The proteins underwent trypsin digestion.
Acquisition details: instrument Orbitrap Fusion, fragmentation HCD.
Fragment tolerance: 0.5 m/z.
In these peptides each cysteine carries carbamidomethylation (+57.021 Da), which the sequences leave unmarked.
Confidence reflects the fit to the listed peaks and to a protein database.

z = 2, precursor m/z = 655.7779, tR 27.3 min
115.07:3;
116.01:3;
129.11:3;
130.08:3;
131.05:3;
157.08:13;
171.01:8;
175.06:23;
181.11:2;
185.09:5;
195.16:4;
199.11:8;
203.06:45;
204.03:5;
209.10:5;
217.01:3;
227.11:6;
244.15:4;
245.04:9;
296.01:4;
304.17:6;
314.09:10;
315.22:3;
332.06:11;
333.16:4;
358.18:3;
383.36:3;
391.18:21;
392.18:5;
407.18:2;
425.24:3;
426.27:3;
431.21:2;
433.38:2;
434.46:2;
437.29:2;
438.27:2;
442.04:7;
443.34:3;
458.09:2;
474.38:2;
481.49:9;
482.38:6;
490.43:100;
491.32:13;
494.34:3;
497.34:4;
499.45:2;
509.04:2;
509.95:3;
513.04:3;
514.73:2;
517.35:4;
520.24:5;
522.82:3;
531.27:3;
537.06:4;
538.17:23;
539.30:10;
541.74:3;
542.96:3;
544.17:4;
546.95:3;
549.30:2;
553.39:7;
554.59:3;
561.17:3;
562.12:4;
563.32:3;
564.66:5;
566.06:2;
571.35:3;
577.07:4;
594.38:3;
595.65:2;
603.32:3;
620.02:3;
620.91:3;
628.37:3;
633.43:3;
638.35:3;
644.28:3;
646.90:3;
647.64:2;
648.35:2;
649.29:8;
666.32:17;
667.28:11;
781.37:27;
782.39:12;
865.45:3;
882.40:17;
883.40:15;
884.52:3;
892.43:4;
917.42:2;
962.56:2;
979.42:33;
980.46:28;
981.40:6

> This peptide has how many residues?
Its length is 11 residues.

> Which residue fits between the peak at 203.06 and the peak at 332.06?
The observed gap, 129.00, agrees with the residue mass of glutamate (E), 129.04.

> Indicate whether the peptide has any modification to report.
No reportable modification.

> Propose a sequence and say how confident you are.
SDEPTDQFSER
Conf.: secure

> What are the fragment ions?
{"y(3)": 391.18, "y(4)": 538.17, "y(5)": 666.32, "y(6)": 781.37, "y(7)": 882.40, "y(8)": 979.42, "y(8)^2+": 490.43, "b(2)": 203.06, "b(3)": 332.06, "y(1)-H2O": 157.08, "y(4)-H2O": 520.24, "y(5)-H2O": 648.35, "y(5)-NH3": 649.29, "b(2)-H2O": 185.09, "b(3)-H2O": 314.09, "y(1) or a(2)": 175.06, "y(3) 13C": 392.18, "y(4) 13C": 539.30, "y(6) 13C": 782.39}

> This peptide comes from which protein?
NADP-dependent malic enzyme (N4G62_11870, A0ABU5LS02, Sphingomonas sanguinis), residues 2 to 12; it is shared, with other genes numbering 4.

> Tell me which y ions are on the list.
y3, y4, y5, y6, y7 and y8.

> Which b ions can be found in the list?
b2 and b3.